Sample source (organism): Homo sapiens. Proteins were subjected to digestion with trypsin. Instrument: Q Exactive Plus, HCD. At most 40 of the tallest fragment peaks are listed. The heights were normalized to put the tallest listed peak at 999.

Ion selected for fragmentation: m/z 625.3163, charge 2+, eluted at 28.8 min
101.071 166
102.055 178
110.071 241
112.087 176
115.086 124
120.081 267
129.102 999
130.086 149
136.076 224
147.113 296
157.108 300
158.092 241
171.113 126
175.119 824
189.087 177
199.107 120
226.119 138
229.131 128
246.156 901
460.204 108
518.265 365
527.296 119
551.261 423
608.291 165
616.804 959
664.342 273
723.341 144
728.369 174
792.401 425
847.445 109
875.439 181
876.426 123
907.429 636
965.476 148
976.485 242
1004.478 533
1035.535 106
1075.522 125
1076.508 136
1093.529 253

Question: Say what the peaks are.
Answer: 175.119 is y1 +R | 246.156 is y2 +A | 723.341 is y7 | 965.476 is y9 +LE | 1093.529 is y10 +Q | 527.296 is b4 | 728.369 is b7 +SGG | 875.439 is b8 +F | 1004.478 is b9 +E | 1075.522 is b10 +A | 157.108 is y1-H2O | 158.092 is y1-NH3 | 229.131 is y2-NH3 | 1076.508 is y10-NH3 | 847.445 is a8 | 976.485 is a9 | 616.804 is parent-NH3^2 | 101.071 is imm(Q) | 102.055 is imm(E) | 112.087 is imm(R-NH3) | 120.081 is imm(F)

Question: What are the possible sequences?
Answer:
- RQLESGGFEAR (0.99)

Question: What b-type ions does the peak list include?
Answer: b4, b7, b8, b9 and b10.

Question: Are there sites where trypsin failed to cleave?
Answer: 1 skipped, after R1.

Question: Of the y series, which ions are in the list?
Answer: y1, y2, y7, y9 and y10.